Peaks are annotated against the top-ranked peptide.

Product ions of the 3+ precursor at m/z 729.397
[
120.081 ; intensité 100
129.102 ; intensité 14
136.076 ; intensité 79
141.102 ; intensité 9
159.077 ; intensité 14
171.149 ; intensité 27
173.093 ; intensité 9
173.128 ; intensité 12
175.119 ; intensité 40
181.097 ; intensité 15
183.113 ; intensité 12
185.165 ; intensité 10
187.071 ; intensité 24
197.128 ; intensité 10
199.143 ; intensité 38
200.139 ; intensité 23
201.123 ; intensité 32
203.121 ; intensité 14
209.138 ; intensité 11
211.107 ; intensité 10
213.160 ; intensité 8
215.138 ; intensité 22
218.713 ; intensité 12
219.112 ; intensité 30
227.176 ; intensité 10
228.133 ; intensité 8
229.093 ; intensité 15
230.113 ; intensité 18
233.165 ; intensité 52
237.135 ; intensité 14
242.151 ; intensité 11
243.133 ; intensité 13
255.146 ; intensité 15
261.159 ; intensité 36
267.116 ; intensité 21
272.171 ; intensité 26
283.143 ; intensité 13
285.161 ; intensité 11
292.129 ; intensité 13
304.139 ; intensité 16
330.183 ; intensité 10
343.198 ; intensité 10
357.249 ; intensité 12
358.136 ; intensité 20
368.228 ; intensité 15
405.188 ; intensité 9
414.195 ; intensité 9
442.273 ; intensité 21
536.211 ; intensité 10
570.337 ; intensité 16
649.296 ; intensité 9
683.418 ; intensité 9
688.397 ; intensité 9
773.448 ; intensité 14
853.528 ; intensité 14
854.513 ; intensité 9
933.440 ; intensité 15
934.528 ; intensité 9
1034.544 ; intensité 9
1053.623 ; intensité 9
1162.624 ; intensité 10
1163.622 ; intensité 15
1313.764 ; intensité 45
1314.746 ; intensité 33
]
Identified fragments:
175.119	y(1)
272.171	y(2)
442.273	y(4)
570.337	y(5)
683.418	y(6)
853.528	y(8)
1053.623	y(10)
1313.764	y(12)
261.159	b(2)
255.146	y(2)-NH3
233.165	a(2)
120.081	Imm-F
136.076	Imm-Y
Best candidate: IFYQPSHPYSIGLLQAVPR (confidence 0.99)
Modifications: none
Elemental formula: C104H156N26O26
Calculated mass: 2185.1684 Da
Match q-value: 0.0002
From protein: Oligopeptide ABC transporter, ATP-binding protein (oppD, B4EXA7)
Residues whose order the peaks leave open: I1-F2, Y3-H7, P8-Y9, S10-I11, G12-L13, A16-V17

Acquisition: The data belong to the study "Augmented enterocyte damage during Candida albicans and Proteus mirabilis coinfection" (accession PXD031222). Species listed for the study: Candida albicans and Proteus mirabilis HI4320. Pellets were bead-beaten in SDS lysis buffer; supernatants were concentrated on C4 SPE. Proteins were reduced, alkylated, acetone-precipitated and digested with trypsin/LysC. Nano-LC on a 50 cm C18 column, positive ESI, Q Exactive HF data-dependent Top15 HCD, label-free. Conditions of this sample: strain: HI4320; medium: KBM cell culture medium; treatment: none (unconditioned medium); time: 5 h. The proteins were cleaved with trypsin. Instrument of acquisition: Q Exactive HF.